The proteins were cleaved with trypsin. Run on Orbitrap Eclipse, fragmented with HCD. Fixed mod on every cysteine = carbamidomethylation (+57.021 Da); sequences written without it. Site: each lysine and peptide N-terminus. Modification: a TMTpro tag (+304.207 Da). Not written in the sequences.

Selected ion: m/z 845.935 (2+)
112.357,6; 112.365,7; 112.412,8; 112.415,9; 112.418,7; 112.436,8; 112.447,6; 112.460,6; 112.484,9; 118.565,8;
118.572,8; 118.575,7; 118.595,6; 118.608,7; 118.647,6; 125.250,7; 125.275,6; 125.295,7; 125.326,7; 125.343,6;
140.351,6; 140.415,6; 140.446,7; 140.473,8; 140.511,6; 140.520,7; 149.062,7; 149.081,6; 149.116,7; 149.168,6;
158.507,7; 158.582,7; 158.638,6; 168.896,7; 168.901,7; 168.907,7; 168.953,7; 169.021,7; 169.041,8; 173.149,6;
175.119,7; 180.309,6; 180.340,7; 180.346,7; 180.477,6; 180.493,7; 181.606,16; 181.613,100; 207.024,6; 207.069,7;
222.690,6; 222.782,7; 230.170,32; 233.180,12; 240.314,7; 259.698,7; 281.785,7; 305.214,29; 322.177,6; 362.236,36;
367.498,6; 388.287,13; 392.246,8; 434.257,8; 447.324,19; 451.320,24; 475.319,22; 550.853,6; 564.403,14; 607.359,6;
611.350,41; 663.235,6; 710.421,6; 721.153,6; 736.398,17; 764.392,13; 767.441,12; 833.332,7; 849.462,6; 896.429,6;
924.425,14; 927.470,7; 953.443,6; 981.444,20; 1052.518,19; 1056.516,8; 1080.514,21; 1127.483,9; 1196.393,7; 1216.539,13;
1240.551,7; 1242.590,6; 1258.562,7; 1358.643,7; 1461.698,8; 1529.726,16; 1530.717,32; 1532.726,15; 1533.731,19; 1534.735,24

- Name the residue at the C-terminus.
  K = lysine.

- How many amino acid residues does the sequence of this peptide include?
  9 residues long.

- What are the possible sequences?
  GICECGVCK
Confidence: firm

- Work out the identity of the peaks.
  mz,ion
611.350,y2
362.236,b1
305.214,intact tag
451.320,y1
475.319,b2
1080.514,b7
981.444,b6
447.324,a2
1052.518,a7
736.398,a4
924.425,b5
1216.539,y7
764.392,b4
767.441,y4
1056.516,y6
1240.551,b8
927.470,y5
710.421,y3
607.359,a3
896.429,a5